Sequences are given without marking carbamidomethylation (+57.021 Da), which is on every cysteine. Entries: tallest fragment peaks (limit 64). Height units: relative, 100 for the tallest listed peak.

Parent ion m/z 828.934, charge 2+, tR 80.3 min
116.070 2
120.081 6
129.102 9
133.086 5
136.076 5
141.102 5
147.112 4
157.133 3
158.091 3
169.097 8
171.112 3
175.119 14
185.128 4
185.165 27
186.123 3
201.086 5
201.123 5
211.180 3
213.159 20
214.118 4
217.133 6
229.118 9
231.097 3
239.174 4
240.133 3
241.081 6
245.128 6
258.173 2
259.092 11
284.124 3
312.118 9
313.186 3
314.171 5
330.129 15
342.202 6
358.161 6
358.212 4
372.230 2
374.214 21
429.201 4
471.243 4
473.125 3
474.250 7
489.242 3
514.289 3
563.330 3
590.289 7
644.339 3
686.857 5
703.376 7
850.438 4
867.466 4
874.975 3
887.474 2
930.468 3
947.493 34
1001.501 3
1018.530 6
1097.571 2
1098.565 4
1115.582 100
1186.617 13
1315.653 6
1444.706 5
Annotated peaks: 120.081 F immonium, 141.102 AP-CO internal, 158.091 y1-NH3+, 169.097 AP internal, 175.119 y1+, 185.165 a2+, 201.086 EA internal, 201.123 VE-CO internal, 213.159 b2+, 217.133 PF-CO internal, 229.118 VE internal, 231.097 EE-CO internal, 240.133 APA internal, 241.081 EE-H2O internal, 245.128 PF internal, 259.092 EE internal, 312.118 EEA-H2O internal, 330.129 EEA internal, 342.202 b3+, 358.161 VEE internal, 358.212 PFL internal, 374.214 y3+, 429.201 VEEA internal, 471.243 b4+, 474.250 y8++, 489.242 y4+, 590.289 y5+, 703.376 y6+, 850.438 y7+, 930.468 y8-NH3+, 947.493 y8+, 1001.501 y9-NH3+, 1018.530 y9+, 1097.571 y10-H2O+, 1098.565 y10-NH3+, 1115.582 y10+, 1186.617 y11+, 1315.653 y12+, 1444.706 y13+
Call: LVEEAPAPFLTDAQR, 0.99
Chemical formula: C74H117N19O24; Monoisotopic mass: 1655.8519 Da; Bonds covered: 12 of 14; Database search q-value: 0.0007; Protein match: Biotin-dependent acyl-coenzyme A carboxylase alpha3 subunit (accA3, I7G6G9); Location: 245-259; Precursor neutral mass: 1655.853 Da

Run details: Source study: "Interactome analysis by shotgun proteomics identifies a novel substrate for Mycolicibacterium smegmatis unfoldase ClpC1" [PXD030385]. Organism: Mycolicibacterium smegmatis MC2 155. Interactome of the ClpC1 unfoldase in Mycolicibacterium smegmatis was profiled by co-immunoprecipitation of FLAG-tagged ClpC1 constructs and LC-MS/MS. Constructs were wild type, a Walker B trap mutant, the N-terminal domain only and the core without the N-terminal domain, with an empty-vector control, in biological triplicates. The protease here was trypsin. Spectra from Q Exactive.